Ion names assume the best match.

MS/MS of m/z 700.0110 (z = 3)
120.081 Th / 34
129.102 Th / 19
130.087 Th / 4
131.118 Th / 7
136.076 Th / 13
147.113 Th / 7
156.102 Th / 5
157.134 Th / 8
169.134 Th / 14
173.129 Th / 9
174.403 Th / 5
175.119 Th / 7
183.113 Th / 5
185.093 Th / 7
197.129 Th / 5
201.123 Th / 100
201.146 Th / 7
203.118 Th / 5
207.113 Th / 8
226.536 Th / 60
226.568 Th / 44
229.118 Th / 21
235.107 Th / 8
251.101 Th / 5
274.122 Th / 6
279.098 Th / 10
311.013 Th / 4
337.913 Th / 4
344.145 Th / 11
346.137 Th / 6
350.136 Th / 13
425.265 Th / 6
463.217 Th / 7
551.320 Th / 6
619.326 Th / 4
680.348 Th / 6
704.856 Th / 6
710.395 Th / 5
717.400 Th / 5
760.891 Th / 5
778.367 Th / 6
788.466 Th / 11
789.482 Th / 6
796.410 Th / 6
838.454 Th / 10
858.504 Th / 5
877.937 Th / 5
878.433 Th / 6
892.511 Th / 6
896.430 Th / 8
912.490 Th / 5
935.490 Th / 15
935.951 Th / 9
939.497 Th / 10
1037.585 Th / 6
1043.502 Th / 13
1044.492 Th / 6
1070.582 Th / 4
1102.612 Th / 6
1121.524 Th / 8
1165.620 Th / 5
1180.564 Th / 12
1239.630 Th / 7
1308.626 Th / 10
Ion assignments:
| m/z | ion |
|---|---|
| 120.08 | Imm-F |
| 129.10 | y1-H2O |
| 130.09 | y1-NH3 |
| 136.08 | Imm-Y |
| 147.11 | y1 |
| 201.12 | a2 |
| 229.12 | b2 |
| 344.15 | b3 |
| 350.14 | DYA internal |
| 463.22 | IDYA internal |
| 551.32 | y4 |
| 760.89 | y12++ |
| 796.41 | y13++ |
| 877.94 | y14++ |
| 878.43 | y7-H2O |
| 896.43 | y7 |
| 1043.50 | y8 |
| 1180.56 | y9 |
| 1308.63 | y10 |
Call: DIDYALVQHFSEEFKEK [0.99]
Elemental formula: C96H140N22O31
Calculated monoisotopic mass: 2097.0055 Da
Precursor error: +2.7 ppm
Cleavages seen: 10 of 16
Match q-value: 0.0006
From protein: Heat shock protein 70 (FOMPIDRAFT_1025113, S8DVH0)
Precursor neutral mass: 2097.011 Da

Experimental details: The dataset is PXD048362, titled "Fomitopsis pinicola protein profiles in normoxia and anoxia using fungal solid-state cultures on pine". The sample was obtained from Fomitopsis pinicola. Proteins run briefly into SDS-PAGE, excised as a single band, trypsin digested; peptides analysed by LC-MS/MS on an Orbitrap (Q-Exactive HF / Exploris 480). Cleavage enzyme: trypsin. Spectrometer: Orbitrap Exploris 480.